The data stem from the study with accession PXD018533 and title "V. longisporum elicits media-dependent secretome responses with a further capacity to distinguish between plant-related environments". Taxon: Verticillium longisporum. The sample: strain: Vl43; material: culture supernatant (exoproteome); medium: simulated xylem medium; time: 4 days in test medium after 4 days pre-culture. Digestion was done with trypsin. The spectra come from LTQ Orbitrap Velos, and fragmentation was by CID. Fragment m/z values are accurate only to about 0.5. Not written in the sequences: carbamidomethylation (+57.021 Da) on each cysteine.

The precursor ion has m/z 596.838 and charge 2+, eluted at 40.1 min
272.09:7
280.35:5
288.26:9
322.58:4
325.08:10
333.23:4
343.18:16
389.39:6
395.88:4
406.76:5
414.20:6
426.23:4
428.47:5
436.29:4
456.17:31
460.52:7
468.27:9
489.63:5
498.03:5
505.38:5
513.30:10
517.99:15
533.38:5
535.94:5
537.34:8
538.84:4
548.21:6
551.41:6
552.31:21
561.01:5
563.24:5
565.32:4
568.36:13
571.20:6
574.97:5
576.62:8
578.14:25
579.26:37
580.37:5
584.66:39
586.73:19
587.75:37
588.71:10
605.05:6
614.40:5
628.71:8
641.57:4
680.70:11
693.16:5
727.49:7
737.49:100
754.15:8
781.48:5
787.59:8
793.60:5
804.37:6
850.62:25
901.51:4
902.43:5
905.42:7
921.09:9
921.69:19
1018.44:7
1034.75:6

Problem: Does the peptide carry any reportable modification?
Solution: No modification to report.

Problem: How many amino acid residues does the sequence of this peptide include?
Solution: Residues: 11.

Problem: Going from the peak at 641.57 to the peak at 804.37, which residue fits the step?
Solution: The match is tyrosine (Y): gap 162.80, residue mass 163.06.

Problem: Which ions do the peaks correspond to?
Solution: b3 (272.09), y2 (288.26), b4-H2O (325.08), b4 (343.18), y3 (389.39), b5 (456.17), b6 (513.30), y9²⁺ (517.99), y4 (552.31), precursor-H2O²⁺ (587.75), b7 (641.57), y6 (737.49), b8 (804.37), y7 (850.62), b9 (905.42), y8 (921.69), b10 (1018.44), y9 (1034.75)

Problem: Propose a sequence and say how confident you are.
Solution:
  SALALGQYTLR [very strong, 99%]